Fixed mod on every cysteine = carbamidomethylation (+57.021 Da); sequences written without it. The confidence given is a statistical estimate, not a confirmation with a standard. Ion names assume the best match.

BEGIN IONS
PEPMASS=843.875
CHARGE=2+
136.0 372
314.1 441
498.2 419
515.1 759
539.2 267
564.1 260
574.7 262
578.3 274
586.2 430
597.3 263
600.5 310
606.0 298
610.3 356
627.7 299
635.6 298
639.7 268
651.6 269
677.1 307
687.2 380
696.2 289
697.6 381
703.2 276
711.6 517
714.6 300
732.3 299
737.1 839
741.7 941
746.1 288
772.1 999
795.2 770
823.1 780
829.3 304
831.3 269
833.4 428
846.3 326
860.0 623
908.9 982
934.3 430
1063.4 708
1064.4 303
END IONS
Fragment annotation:
136.0 Y immonium
314.1 b_3
515.1 y_4
586.2 y_5
606.0 y_10(2+)
687.2 y_6 or y_11(2+)
934.3 y_8
1063.4 y_9
1064.4 y_9 iso1
Possible peptides: {"VVDYFESCTAPENR": "almost certain"}
Explained intensity: 23%

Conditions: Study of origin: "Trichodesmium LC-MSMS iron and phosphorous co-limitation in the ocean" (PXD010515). The material is from Trichodesmium erythraeum IMS101. Sample details: strain: IMS101. Cleavage enzyme: trypsin. The measurements were made on Orbitrap Fusion. Expect fragment mass errors of up to 0.5 m/z.